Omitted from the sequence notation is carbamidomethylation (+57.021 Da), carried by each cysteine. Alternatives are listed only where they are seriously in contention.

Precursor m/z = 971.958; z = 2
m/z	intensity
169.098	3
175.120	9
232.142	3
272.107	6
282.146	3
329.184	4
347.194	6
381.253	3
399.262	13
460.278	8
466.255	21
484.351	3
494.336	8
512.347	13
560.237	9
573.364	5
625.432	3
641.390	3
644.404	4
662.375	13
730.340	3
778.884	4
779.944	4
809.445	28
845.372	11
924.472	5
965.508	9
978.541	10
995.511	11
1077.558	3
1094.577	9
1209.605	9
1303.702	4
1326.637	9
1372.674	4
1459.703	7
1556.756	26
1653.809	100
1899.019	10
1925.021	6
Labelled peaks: 169.098 -> internal AP | 175.120 -> y_1 | 232.142 -> y_2 | 272.107 -> b_3-H2O | 282.146 -> internal PPS | 466.255 -> y_4 | 560.237 -> internal PPSYD | 662.375 -> y_6 | 778.884 -> y_14^2 | 809.445 -> y_7 | 924.472 -> y_8 | 995.511 -> y_9 | 1077.558 -> y_10-NH3 | 1094.577 -> y_10 | 1209.605 -> y_11 | 1372.674 -> y_12 | 1459.703 -> y_13 | 1556.756 -> y_14 | 1653.809 -> y_15
Candidate: MSAPPSYDVADFPVPHGR (confidence 99%)
Modified residues: none; Monoisotopic mass: 1941.9043 Da; Backbone bonds with an ion: 13 of 17; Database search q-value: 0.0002; Organism: Streptomyces rimosus

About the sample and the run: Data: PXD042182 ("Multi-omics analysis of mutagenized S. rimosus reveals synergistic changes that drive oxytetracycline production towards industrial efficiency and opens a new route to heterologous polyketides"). Material from Streptomyces rimosus subsp. rimosus was analysed. Digestion enzyme: trypsin. Instrument | Q Exactive HF. Charge deconvolution was applied to those fragments whose charge was readable.